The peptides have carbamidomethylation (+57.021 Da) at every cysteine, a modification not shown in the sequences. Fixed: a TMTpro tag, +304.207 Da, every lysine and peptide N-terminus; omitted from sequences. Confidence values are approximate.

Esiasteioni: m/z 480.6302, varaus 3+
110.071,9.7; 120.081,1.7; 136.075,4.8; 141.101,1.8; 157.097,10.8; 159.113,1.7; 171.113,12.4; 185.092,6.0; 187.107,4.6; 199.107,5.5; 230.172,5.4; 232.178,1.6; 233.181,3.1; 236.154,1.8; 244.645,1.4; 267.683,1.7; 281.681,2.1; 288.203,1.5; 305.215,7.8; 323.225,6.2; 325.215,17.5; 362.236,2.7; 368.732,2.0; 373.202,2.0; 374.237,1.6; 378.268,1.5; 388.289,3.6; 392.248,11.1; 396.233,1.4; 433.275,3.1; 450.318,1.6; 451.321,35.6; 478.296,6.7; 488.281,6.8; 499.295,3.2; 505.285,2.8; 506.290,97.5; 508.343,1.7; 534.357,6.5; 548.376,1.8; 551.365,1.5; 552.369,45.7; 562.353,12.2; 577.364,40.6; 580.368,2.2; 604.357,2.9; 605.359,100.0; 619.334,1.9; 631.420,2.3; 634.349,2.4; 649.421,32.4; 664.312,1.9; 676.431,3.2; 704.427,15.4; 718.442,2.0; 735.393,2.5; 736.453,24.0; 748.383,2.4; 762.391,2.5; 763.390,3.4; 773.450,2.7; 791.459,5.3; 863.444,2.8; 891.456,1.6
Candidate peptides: {"SNVVSPTK": "confident, 99%"}
Modifications: only the fixed ones
Molecular formula: C51[13C]14H112N12[15N]4O19
Monoisotopic mass: 1438.8641 Da
Precursor error: +3.3 ppm
Backbone bonds with an ion: 7 of 7
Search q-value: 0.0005
Stretches of unproven order: none
Ion assignments:
110.071,9.7 ?; 120.081,1.7 ?; 136.075,4.8 ?; 141.101,1.8 ?; 157.097,10.8 internal SP-28; 159.113,1.7 internal VS-28; 171.113,12.4 internal PT-28; 185.092,6.0 internal SP; 187.107,4.6 internal VS; 199.107,5.5 internal PT; 230.172,5.4 ?; 232.178,1.6 ?; 233.181,3.1 ?; 236.154,1.8 ?; 244.645,1.4 ?; 267.683,1.7 y2-18(2+); 281.681,2.1 ?; 288.203,1.5 ?; 305.215,7.8 cleaved tag; 323.225,6.2 ?; 325.215,17.5 y3(2+); 362.236,2.7 ?; 368.732,2.0 y4(2+); 373.202,2.0 ?; 374.237,1.6 ?; 378.268,1.5 ?; 388.289,3.6 ?; 392.248,11.1 b1; 396.233,1.4 ?; 433.275,3.1 ?; 450.318,1.6 ?; 451.321,35.6 y1; 478.296,6.7 a2; 488.281,6.8 b2-18; 499.295,3.2 ?; 505.285,2.8 ?; 506.290,97.5 b2; 508.343,1.7 ?; 534.357,6.5 y2-18; 548.376,1.8 ?; 551.365,1.5 ?; 552.369,45.7 y2; 562.353,12.2 ?; 577.364,40.6 a3; 580.368,2.2 ?; 604.357,2.9 ?; 605.359,100.0 b3; 619.334,1.9 ?; 631.420,2.3 ?; 634.349,2.4 ?; 649.421,32.4 y3; 664.312,1.9 ?; 676.431,3.2 a4; 704.427,15.4 b4; 718.442,2.0 y4-18; 735.393,2.5 ?; 736.453,24.0 y4; 748.383,2.4 ?; 762.391,2.5 ?; 763.390,3.4 ?; 773.450,2.7 b5-18; 791.459,5.3 b5; 863.444,2.8 ?; 891.456,1.6 ?

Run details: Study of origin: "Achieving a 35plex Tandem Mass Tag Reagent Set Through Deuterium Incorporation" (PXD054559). Organism: Homo sapiens. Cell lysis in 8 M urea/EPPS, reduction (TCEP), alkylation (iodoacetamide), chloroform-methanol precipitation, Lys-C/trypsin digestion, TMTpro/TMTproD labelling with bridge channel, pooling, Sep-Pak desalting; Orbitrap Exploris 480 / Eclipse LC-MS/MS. The sample: material: cells. Proteins were proteolysed with trypsin. Peptides were fragmented with HCD.